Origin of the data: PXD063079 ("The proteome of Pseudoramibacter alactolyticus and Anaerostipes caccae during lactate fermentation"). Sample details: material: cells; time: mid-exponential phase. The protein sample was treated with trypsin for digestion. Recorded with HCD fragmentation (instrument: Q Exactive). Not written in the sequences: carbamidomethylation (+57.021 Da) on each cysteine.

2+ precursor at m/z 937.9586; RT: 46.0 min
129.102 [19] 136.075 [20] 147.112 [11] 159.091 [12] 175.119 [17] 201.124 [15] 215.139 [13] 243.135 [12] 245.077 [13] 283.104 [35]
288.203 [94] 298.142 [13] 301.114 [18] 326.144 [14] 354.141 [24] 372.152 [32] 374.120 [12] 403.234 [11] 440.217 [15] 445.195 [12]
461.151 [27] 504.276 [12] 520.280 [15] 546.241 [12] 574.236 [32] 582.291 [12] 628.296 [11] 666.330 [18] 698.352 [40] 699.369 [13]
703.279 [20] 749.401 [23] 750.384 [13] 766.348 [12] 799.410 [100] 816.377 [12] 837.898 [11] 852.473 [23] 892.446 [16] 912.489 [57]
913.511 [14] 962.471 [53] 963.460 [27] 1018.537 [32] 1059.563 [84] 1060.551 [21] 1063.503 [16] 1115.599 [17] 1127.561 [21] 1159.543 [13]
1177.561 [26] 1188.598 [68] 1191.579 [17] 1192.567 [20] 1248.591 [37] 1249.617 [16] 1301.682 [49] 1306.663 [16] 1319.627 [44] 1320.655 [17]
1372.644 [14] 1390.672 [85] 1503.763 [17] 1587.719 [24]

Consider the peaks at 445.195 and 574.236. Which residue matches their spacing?
That is a gap of 129.041, so it matches glutamate (E) (residue mass 129.043).

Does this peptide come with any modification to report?
No, none to report.

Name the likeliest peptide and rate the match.
ISDEELEFITGHTDIR
How sure: 99%

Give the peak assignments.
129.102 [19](none) 136.075 [20](none) 147.112 [11](none) 159.091 [12](none) 175.119 [17](y1) 201.124 [15](b2) 215.139 [13](int IT) 243.135 [12](int EL) 245.077 [13](int DE) 283.104 [35](none)
288.203 [94](y2) 298.142 [13](b3-H2O) 301.114 [18](none) 326.144 [14](none) 354.141 [24](int HTD) 372.152 [32](none) 374.120 [12](int DEE) 403.234 [11](y3) 440.217 [15](none) 445.195 [12](b4)
461.151 [27](int SDEE) 504.276 [12](y4) 520.280 [15](none) 546.241 [12](a5) 574.236 [32](b5) 582.291 [12](none) 628.296 [11](none) 666.330 [18](none) 698.352 [40](y6) 699.369 [13](none)
703.279 [20](none) 749.401 [23](none) 750.384 [13](none) 766.348 [12](none) 799.410 [100](y7) 816.377 [12](b7) 837.898 [11](y14²⁺) 852.473 [23](none) 892.446 [16](none) 912.489 [57](y8)
913.511 [14](none) 962.471 [53](none) 963.460 [27](none) 1018.537 [32](none) 1059.563 [84](y9) 1060.551 [21](none) 1063.503 [16](none) 1115.599 [17](none) 1127.561 [21](none) 1159.543 [13](b10-H2O)
1177.561 [26](b10) 1188.598 [68](y10) 1191.579 [17](none) 1192.567 [20](none) 1248.591 [37](none) 1249.617 [16](none) 1301.682 [49](y11) 1306.663 [16](none) 1319.627 [44](none) 1320.655 [17](none)
1372.644 [14](none) 1390.672 [85](none) 1503.763 [17](none) 1587.719 [24](b14)

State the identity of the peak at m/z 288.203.
m/z 288.203 is y2: the last 2 residues (IR), charge 1+.

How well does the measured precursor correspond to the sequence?
The deviation from the calculated m/z of 937.9602 is -1.7 ppm.

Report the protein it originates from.
Kinase, PfkB family (ANACAC_00494, B0MAB9, Anaerostipes caccae), residues 195 to 210.